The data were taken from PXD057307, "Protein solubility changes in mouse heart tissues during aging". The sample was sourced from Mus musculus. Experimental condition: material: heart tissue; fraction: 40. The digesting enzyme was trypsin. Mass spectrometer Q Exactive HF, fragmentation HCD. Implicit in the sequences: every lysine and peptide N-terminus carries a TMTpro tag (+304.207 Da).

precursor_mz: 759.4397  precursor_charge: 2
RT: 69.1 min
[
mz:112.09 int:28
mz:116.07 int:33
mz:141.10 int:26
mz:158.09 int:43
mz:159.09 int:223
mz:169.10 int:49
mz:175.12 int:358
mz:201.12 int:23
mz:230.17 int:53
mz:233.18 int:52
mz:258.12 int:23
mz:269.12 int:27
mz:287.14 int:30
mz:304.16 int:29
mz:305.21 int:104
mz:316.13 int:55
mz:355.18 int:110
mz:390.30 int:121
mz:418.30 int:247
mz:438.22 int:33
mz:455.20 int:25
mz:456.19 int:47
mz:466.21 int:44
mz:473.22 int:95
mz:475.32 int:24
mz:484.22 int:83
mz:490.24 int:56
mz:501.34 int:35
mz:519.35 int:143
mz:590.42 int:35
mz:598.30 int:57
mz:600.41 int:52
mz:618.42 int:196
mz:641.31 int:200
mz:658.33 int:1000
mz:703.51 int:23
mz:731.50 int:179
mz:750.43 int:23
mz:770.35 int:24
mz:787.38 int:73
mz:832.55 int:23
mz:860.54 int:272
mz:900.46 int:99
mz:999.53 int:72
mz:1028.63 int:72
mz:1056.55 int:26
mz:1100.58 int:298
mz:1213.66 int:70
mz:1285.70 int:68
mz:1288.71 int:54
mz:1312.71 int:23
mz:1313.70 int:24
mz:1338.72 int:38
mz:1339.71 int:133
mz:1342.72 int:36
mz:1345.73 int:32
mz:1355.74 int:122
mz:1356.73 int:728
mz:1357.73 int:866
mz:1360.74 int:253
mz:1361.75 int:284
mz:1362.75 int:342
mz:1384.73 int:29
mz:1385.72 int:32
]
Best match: LTVIEPAWER
Confidence: very high
Mods: only the fixed ones | Error: +4.9 ppm | Share of listed intensity explained: 56% | Bond coverage: 8 of 9 | Taxon: Mus musculus | Residues the ladder does not order: P6-A7
Matched peaks:
[
mz:112.09 int:28 = immonium R-NH3
mz:116.07 int:33 = n/a
mz:141.10 int:26 = int(PA-CO)
mz:158.09 int:43 = y1-NH3
mz:159.09 int:223 = immonium W
mz:169.10 int:49 = int(PA)
mz:175.12 int:358 = y1
mz:201.12 int:23 = int(TV)
mz:230.17 int:53 = n/a
mz:233.18 int:52 = n/a
mz:258.12 int:23 = int(AW)
mz:269.12 int:27 = n/a
mz:287.14 int:30 = y2-NH3
mz:304.16 int:29 = y2
mz:305.21 int:104 = tag ion
mz:316.13 int:55 = int(WE)
mz:355.18 int:110 = int(PAW)
mz:390.30 int:121 = a1
mz:418.30 int:247 = b1
mz:438.22 int:33 = n/a
mz:455.20 int:25 = n/a
mz:456.19 int:47 = n/a
mz:466.21 int:44 = n/a
mz:473.22 int:95 = y3-NH3
mz:475.32 int:24 = n/a
mz:484.22 int:83 = int(EPAW)
mz:490.24 int:56 = y3
mz:501.34 int:35 = b2-H2O
mz:519.35 int:143 = b2
mz:590.42 int:35 = a3
mz:598.30 int:57 = n/a
mz:600.41 int:52 = b3-H2O
mz:618.42 int:196 = b3
mz:641.31 int:200 = y5-NH3
mz:658.33 int:1000 = y5
mz:703.51 int:23 = a4
mz:731.50 int:179 = b4
mz:750.43 int:23 = precursor-H2O++
mz:770.35 int:24 = y6-NH3
mz:787.38 int:73 = y6
mz:832.55 int:23 = a5
mz:860.54 int:272 = b5
mz:900.46 int:99 = y7
mz:999.53 int:72 = y8
mz:1028.63 int:72 = b7
mz:1056.55 int:26 = n/a
mz:1100.58 int:298 = y9
mz:1213.66 int:70 = n/a
mz:1285.70 int:68 = n/a
mz:1288.71 int:54 = n/a
mz:1312.71 int:23 = n/a
mz:1313.70 int:24 = n/a
mz:1338.72 int:38 = n/a
mz:1339.71 int:133 = n/a
mz:1342.72 int:36 = n/a
mz:1345.73 int:32 = n/a
mz:1355.74 int:122 = n/a
mz:1356.73 int:728 = n/a
mz:1357.73 int:866 = n/a
mz:1360.74 int:253 = n/a
mz:1361.75 int:284 = n/a
mz:1362.75 int:342 = n/a
mz:1384.73 int:29 = n/a
mz:1385.72 int:32 = n/a
]